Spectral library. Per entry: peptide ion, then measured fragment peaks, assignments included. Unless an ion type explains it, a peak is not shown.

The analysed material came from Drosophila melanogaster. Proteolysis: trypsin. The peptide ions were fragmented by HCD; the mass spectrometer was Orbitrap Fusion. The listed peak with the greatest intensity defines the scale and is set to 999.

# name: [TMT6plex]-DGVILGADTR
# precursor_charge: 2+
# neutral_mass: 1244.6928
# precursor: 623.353
mass/charge | rel_int | ion
:--- | :--- | :---
158.093 | 44 | y1-NH3
175.119 | 118 | y1
230.170 | 153 | whole tag
258.156 | 20 | y2-H2O
259.140 | 74 | y2-NH3
276.166 | 999 | y2
345.197 | 111 | b1
374.167 | 23 | y3-NH3
402.219 | 97 | b2
473.292 | 146 | a3
501.287 | 311 | b3
519.252 | 28 | y5
586.377 | 53 | a4
614.372 | 284 | b4
632.337 | 33 | y6
727.456 | 114 | b5
745.421 | 40 | y7
784.478 | 97 | b6
855.515 | 50 | b7
901.511 | 140 | y9
970.542 | 289 | b8
Confidence in the match: secure, 99%

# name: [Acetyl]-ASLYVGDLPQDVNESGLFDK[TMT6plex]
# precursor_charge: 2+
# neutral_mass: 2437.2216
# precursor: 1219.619
mass/charge | rel_int | ion
:--- | :--- | :---
136.076 | 93 | Imm-Y
173.128 | 22 | internal SL-CO
183.076 | 44 | b2-H2O
201.087 | 166 | b2
201.123 | 26 | internal SL
226.118 | 107 | internal PQ
230.170 | 274 | whole tag
235.144 | 84 | internal YV-CO
263.138 | 59 | internal YV
272.123 | 47 | internal VGD
286.175 | 260 | a3
296.160 | 575 | b3-H2O
314.170 | 999 | b3
341.145 | 245 | internal PQD
364.185 | 24 | internal SLY
376.275 | 569 | y1
435.186 | 111 | internal YVGD
440.212 | 82 | internal PQDV
477.233 | 387 | b4
491.302 | 159 | y2
554.256 | 26 | internal PQDVN
576.302 | 54 | b5
638.370 | 228 | y3
683.297 | 43 | internal PQDVNE
751.454 | 55 | y4
808.476 | 132 | y5
895.507 | 217 | y6
1024.551 | 74 | y7
1121.574 | 24 | y8-NH3
1138.591 | 165 | y8
1237.658 | 74 | y9
1352.683 | 42 | y10
1353.686 | 46 | y10 isotope
1577.794 | 88 | y12
1578.798 | 141 | y12 isotope
Confidence in the match: secure, 99%